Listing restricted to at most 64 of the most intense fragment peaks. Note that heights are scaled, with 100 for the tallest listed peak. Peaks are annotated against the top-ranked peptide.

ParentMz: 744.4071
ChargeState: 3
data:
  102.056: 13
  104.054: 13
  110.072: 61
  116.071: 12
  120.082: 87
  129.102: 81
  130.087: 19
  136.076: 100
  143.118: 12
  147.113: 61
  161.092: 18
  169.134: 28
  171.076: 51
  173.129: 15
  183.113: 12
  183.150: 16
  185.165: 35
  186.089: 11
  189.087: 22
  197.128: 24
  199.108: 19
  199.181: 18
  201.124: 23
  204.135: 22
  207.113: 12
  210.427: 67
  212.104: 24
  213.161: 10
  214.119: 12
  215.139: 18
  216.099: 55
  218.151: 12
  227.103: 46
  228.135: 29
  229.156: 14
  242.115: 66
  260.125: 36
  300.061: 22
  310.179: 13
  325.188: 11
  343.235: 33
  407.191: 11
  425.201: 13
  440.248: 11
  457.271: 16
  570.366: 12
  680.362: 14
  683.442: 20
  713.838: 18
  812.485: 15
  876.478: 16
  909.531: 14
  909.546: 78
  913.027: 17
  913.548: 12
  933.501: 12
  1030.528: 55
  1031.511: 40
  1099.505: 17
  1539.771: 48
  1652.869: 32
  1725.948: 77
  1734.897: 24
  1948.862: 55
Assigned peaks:
147.11: y1
204.14: y2
1030.53: y9
1725.95: y16
913.03: y17²⁺
189.09: b2
260.13: b3
407.19: b4
129.10: y1-H2O
130.09: y1-NH3
171.08: b2-H2O
242.12: b3-H2O
161.09: a2
214.12: internal VGG
228.14: internal GGL
102.06: imm(E)
104.05: imm(M)
120.08: imm(F)
Possible peptides: {"TSAFVGGLLNIKPLLQMEDGK": "probable"}
PTMs: none
Chemical formula: C100H167N25O30S
Intensity explained: 37%
Backbone bonds with an ion: 7 of 20
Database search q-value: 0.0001
Residues the ladder does not order: T1-S2, G6-K12, P13-D19

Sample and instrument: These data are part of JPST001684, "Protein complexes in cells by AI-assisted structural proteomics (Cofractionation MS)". Sampled organism(s): Bacillus subtilis subsp. subtilis str. 168. Recorded for this sample: strain: 168. Protease used: trypsin. Acquired on Q Exactive.